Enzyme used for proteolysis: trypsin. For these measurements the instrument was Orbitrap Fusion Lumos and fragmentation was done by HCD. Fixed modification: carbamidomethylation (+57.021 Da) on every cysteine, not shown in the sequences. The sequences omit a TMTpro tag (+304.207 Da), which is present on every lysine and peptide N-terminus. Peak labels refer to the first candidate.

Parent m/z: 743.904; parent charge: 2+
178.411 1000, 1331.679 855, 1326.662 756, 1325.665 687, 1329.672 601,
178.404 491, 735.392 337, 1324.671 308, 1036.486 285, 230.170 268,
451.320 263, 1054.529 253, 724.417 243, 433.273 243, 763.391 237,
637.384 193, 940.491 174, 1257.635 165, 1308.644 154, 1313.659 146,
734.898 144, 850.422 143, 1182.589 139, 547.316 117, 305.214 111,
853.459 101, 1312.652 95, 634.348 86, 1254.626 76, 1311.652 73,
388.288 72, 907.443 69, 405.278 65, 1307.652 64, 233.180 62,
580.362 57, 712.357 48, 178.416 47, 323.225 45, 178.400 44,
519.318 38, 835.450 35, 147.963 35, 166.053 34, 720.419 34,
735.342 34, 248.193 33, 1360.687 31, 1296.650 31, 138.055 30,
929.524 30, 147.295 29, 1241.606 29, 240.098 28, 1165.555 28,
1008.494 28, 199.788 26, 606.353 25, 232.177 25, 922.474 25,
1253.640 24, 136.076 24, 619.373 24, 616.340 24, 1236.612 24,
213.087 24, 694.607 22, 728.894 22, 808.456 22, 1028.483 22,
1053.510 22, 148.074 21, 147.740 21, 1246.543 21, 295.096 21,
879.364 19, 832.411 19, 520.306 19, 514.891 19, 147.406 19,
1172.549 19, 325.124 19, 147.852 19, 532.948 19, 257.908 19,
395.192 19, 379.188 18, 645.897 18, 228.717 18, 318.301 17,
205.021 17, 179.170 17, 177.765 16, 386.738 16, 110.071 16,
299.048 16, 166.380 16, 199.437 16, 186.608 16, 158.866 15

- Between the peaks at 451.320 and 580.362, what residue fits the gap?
  Gap: 129.042 | Match: glutamate (E) | Residue mass: 129.043

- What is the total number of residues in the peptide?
  Residue count: 8.

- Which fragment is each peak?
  {"451.320": "y1", "580.362": "y2", "637.384": "y3", "724.417": "y4", "853.459": "y5", "940.491": "y6", "1054.529": "y7", "433.273": "b1", "547.316": "b2", "634.348": "b3", "763.391": "b4", "850.422": "b5", "907.443": "b6", "1036.486": "b7", "619.373": "y3-18", "835.450": "y5-18", "922.474": "y6-18", "616.340": "b3-18", "832.411": "b5-18", "405.278": "a1", "519.318": "a2", "606.353": "a3", "1008.494": "a7", "734.898": "precursor-18^2", "735.392": "precursor-17^2", "305.214": "intact tag"}

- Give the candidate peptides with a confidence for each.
  QNSESGEK
How sure: very strong, 99%

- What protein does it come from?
  Y-box-binding protein 1 (YBX1, P67809), residues 163 to 170.

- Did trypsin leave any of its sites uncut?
  Zero missed sites.